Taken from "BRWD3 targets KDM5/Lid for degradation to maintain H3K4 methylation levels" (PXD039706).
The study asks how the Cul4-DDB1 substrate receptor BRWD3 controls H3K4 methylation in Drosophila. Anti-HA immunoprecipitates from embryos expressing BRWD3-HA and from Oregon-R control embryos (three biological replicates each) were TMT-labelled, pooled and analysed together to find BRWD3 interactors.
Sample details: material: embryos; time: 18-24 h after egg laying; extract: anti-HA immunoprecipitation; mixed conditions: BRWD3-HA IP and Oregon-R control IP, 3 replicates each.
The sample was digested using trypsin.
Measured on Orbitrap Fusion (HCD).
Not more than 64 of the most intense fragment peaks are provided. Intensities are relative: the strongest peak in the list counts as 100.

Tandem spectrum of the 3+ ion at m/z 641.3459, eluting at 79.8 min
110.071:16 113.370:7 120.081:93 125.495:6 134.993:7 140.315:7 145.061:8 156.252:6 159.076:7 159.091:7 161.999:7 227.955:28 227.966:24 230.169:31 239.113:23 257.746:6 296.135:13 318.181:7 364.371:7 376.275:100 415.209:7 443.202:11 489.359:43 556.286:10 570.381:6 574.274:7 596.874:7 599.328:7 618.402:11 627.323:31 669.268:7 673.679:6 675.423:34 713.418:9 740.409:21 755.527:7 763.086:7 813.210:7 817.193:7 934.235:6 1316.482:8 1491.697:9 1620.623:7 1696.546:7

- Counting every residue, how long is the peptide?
  Residue count: 16.

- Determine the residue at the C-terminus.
  The residue is lysine (K).

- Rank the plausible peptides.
  THGFLALFSGDTGEIK[+229.1629] [confident, 99%]

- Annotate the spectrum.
  110.071  immonium H
120.081  immonium F
145.061  internal SG
159.076  internal TG
230.169  cleaved tag
239.113  b2
296.135  b3
318.181  internal GFL
376.275  y1
415.209  a4
443.202  b4
489.359  y2
556.286  b5
599.328  a6
618.402  y3
627.323  b6
675.423  y4
740.409  b7

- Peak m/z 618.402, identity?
  At m/z 618.402: y3, corresponding to the last 3 residues (EIK), charge 1+.

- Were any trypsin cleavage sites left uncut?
  No.

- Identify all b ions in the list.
  b2, b3, b4, b5, b6 and b7.